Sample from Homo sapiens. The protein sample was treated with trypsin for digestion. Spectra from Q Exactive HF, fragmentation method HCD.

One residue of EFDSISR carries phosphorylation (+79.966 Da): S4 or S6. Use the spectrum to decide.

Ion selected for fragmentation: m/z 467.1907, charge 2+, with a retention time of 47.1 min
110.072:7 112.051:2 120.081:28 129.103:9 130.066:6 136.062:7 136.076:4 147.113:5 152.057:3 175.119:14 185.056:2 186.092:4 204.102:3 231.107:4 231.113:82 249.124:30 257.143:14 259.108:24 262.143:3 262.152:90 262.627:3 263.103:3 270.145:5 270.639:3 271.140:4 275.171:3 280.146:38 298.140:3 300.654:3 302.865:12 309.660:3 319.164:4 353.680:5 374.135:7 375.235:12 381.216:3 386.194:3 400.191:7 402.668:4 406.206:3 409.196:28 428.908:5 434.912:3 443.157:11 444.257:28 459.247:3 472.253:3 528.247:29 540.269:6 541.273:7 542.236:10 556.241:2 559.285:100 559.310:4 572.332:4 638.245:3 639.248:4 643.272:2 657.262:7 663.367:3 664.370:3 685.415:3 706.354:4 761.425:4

S4 is the site: EFDS(ph)ISR. The site that agrees with y2 at 262.152 and y3 at 375.235 is S4 and not S6.

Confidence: 99%
Assignments: 120.08: F immonium, 175.12: y1, 249.12: a2, 259.11: b2-H2O, 262.15: y2, 263.10: int(FD), 280.15: y5-H3PO4(2+), 353.68: y6-H3PO4(2+), 374.14: b3-H2O, 375.24: y3, 402.67: y6(2+), 444.26: y4-H3PO4, 542.24: y4, 559.29: y5-H3PO4, 639.25: y5-H2O, 657.26: y5, 706.35: y6-H3PO4